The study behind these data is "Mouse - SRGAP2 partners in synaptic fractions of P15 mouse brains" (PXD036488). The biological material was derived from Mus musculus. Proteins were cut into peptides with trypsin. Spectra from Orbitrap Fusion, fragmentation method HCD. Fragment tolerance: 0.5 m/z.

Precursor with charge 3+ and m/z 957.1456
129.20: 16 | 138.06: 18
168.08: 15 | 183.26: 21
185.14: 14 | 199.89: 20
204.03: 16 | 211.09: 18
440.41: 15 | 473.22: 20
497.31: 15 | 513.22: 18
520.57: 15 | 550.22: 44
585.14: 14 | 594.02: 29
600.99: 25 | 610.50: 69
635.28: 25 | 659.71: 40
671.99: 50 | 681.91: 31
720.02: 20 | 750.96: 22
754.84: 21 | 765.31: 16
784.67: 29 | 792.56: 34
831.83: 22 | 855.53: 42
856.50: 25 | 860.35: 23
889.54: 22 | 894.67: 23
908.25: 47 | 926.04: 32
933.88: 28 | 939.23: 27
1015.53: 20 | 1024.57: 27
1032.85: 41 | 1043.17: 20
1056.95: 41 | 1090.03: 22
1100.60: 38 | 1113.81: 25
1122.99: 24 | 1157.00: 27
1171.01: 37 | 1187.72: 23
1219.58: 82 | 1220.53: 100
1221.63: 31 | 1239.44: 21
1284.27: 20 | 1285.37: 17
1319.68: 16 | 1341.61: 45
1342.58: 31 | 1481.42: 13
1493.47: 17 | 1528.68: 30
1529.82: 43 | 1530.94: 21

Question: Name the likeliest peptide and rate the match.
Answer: LAARQEDAPM[+15.9949]IEPLVPEETKQSSGEK 99%

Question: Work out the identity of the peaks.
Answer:
| m/z | ion |
|---|---|
| 1219.58 | y11 |
| 610.50 | y11 2+ |
| 1341.61 | b12 |
| 550.22 | b10 2+ |
| 855.53 | b8 |
| 1342.58 | b12 isotope |
| 1528.68 | y14 |
| 939.23 | b17 2+ |
| 856.50 | b8 isotope |
| 635.28 | y6 |
| 720.02 | b13 2+ |
| 765.31 | y14 2+ |
| 129.20 | y1-H2O |
| 497.31 | y9 2+ |
| 185.14 | b2 |

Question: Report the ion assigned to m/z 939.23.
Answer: m/z 939.23 represents b17 2+, namely the first 17 residues (LAARQEDAPMIEPLVPE), charge 2+.